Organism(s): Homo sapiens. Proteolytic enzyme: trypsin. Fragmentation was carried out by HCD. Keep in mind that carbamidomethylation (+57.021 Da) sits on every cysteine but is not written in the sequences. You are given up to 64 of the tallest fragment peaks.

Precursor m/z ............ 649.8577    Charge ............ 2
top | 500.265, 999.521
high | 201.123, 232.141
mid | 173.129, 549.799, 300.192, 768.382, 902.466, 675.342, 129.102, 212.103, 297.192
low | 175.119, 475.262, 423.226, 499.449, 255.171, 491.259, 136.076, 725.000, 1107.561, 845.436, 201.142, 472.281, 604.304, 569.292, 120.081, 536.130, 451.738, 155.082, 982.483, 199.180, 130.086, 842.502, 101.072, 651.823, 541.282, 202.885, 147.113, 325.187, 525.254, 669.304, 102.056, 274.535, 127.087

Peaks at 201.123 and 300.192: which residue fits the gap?
The spacing comes out at 99.069. That corresponds to valine (V), residue mass 99.068.

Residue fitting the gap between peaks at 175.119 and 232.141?
The step is 57.022; glycine (G) has residue mass 57.021 and matches it.

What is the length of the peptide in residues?
A total of 13 residues.

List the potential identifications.
SLVPGGIAEKDGR - 0.99

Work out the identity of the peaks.
175.119 y1, 232.141 y2, 475.262 y4, 604.304 y5, 675.342 y6, 423.226 y8(2+), 902.466 y9, 451.738 y9(2+), 999.521 y10, 500.265 y10(2+), 549.799 y11(2+), 201.123 b2, 300.192 b3, 491.259 y10-18(2+), 541.282 y11-17(2+), 1107.561 b12-17, 173.129 a2, 127.087 int PG-28, 155.082 int PG, 212.103 int PGG, 325.187 int PGGI, 102.056 imm E

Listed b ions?
b2 and b3.

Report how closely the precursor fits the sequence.
The computed m/z is 649.8568; the error is therefore +1.4 ppm.

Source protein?
Multiple PDZ domain protein (MPDZ, O75970), residues 732 to 744.

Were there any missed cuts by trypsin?
The sequence shows 1: after K10.